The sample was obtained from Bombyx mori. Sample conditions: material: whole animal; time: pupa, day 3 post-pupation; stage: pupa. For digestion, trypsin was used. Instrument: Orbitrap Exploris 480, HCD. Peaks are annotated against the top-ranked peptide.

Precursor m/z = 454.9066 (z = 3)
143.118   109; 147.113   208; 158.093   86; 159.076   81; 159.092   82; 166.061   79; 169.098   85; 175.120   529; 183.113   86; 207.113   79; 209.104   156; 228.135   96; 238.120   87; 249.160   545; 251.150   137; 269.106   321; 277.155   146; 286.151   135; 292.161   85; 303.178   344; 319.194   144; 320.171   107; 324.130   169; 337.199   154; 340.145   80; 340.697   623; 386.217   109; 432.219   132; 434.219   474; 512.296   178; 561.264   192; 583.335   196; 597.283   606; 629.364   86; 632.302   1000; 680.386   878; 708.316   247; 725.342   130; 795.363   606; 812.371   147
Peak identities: 175.120: y1 +R, 303.178: y2 +Q, 434.219: y3 +M, 597.283: y4 +Y, 725.342: y5 +Q, 812.371: y6 +S, 337.199: b3 +KAH, 158.093: y1-NH3, 286.151: y2-NH3, 708.316: y5-NH3, 183.113: b2-NH3, 320.171: b3-NH3
Putative peptide: KAHLTSQYMQR - fairly high
Mods: none | Elemental formula: C58H95N19O17S | Error: +7.7 ppm | Cleavages seen: 7 of 10 | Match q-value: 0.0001 | Neutral mass: 1361.698 Da